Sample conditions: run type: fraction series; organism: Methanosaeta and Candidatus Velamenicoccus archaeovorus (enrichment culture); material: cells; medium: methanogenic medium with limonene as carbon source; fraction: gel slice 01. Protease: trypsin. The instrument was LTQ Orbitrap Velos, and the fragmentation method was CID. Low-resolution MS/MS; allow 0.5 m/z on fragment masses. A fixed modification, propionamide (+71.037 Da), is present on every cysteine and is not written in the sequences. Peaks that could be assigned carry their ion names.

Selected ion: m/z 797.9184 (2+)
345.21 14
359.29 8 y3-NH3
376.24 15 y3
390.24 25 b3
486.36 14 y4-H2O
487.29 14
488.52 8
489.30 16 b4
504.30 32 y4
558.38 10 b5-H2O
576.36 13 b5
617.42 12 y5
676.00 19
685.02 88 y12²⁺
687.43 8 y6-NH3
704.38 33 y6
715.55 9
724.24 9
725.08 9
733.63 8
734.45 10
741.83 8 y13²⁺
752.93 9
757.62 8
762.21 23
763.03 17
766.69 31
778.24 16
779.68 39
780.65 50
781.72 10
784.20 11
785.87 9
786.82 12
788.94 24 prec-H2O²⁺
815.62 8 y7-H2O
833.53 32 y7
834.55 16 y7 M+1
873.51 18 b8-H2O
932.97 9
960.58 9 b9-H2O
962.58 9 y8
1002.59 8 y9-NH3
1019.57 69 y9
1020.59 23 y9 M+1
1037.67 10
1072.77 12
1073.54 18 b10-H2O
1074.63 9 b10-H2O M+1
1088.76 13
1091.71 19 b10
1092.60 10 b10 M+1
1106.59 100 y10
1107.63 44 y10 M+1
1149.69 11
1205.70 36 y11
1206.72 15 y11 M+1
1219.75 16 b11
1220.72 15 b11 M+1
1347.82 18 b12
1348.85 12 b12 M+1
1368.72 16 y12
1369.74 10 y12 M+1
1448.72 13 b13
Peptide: ILYVSGEESIQQTK - confident, 99%
Modified residues: none | Molecular formula: C70H115N17O25 | Theoretical neutral mass: 1593.8250 Da | Mass error: -1.7 ppm | Intensity explained: 69% | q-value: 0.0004 | Neutral mass: 1593.822 Da | Stretches of unproven order: none